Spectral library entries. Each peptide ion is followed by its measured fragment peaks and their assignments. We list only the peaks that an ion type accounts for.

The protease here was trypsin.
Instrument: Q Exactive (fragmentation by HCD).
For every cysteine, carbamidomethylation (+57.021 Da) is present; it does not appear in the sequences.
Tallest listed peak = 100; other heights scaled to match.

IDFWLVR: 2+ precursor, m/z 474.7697
72.081: 20 immonium V
86.097: 100 immonium L/I
88.040: 2 immonium D
120.081: 38 immonium F
158.092: 1 y_1-NH3
159.092: 5 immonium W
175.119: 15 y_1
185.165: 2 internal LV-CO
201.123: 19 a_2
213.159: 2 internal LV
229.118: 20 b_2
235.107: 3 internal DF-CO
257.161: 2 y_2-NH3
263.102: 2 internal DF
274.186: 5 y_2
306.160: 3 internal FW-CO
334.154: 4 internal FW
360.712: 3 y_5²⁺
376.185: 3 b_3
387.271: 18 y_3
449.183: 2 internal DFW
562.268: 1 b_4
573.350: 20 y_4
720.418: 28 y_5
818.425: 1 y_6-NH3
835.445: 21 y_6
Estimated confidence: near certain